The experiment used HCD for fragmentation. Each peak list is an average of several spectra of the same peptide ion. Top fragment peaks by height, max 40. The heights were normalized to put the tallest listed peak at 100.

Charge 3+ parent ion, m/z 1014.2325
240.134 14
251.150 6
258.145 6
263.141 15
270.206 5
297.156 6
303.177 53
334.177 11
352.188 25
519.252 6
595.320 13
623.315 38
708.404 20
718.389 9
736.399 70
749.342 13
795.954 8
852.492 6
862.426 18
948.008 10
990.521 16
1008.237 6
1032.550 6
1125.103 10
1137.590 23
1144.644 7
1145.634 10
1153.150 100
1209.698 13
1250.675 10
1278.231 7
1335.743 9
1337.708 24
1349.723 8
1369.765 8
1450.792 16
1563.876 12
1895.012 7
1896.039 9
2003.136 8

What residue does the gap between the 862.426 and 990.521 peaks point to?
The interval measures 128.095 and matches lysine (K), residue mass 128.095.

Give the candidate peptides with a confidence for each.
GTVIDHIPAQIGFKLLSLFKLTETDQR, confident, 99%

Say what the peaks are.
240.134 -> b_3-H2O; 251.150 -> int. HI; 258.145 -> b_3; 297.156 -> int. PAQ; 303.177 -> y_2; 519.252 -> y_4; 595.320 -> a_6; 623.315 -> b_6; 708.404 -> a_7; 718.389 -> b_7-H2O; 736.399 -> b_7; 749.342 -> y_6; 795.954 -> b_15^2; 852.492 -> b_16^2; 862.426 -> y_7; 990.521 -> y_8; 1008.237 -> precursor-H2O^3; 1032.550 -> b_10; 1137.590 -> y_9; 1144.644 -> y_20-NH3^2; 1145.634 -> b_11; 1153.150 -> y_20^2; 1209.698 -> y_21^2; 1250.675 -> y_10; 1278.231 -> y_22^2; 1335.743 -> y_23^2; 1337.708 -> y_11; 1349.723 -> b_13; 1369.765 -> b_25^2; 1450.792 -> y_12; 1563.876 -> y_13

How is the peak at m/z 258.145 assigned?
Peak at m/z 258.145, assigned b_3: the first 3 residues (GTV), charge 1+.

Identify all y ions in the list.
y2, y4, y6, y7, y8, y9, y10, y11, y12, y13, y20, y21, y22 and y23.

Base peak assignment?
The peak at m/z 1153.150 comes from y_20^2, that is, the last 20 residues (PAQIGFKLLSLFKLTETDQR), charge 2+.